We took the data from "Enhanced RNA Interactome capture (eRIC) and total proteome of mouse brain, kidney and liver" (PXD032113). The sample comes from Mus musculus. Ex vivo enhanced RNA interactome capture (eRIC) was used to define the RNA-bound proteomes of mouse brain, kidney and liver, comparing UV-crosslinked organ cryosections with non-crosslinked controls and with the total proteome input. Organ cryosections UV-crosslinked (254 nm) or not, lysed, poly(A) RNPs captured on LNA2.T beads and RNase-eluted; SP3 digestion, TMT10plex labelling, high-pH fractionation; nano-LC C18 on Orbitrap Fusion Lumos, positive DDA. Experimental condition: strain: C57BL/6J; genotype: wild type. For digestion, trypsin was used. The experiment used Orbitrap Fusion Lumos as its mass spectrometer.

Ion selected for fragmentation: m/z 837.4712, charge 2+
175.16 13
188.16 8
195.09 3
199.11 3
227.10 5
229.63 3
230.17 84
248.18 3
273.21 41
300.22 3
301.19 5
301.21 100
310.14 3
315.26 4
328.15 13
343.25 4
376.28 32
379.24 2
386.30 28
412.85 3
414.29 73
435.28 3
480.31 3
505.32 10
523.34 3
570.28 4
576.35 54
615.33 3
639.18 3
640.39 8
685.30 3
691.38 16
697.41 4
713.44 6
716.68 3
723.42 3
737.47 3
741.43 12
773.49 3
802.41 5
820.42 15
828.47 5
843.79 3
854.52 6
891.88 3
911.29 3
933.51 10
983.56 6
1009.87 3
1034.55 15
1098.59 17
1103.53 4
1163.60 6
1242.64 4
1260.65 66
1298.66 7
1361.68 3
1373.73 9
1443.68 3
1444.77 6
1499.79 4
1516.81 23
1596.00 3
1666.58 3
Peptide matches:
1. [TMT6plex]-ALPETIEDAEK[TMT6plex] [secure]
Error: -0.6 ppm; Bonds covered: 10 of 10; Source protein: Solute carrier family 22 member 2 (Slc22a2, O70577); Stretches of unproven order: none
Interpreted peaks: {"PE-CO internal": 199.11, "PE internal": 227.10, "whole tag": 230.17, "a1": 273.21, "b1": 301.21, "PET-H2O internal": 310.14, "PET internal": 328.15, "y1": 376.28, "a2": 386.30, "b2": 414.29, "y2": 505.32, "PETIE internal": 570.28, "y3": 576.35, "b4": 640.39, "PETIED internal": 685.30, "y4": 691.38, "a5": 713.44, "b5-H2O": 723.42, "b5": 741.43, "y5-H2O": 802.41, "y5": 820.42, "parent-H2O^2": 828.47, "b6": 854.52, "y6": 933.51, "b7": 983.56, "y7": 1034.55, "b8": 1098.59, "y8": 1163.60, "y9-H2O": 1242.64, "y9": 1260.65, "b10": 1298.66, "y10": 1373.73}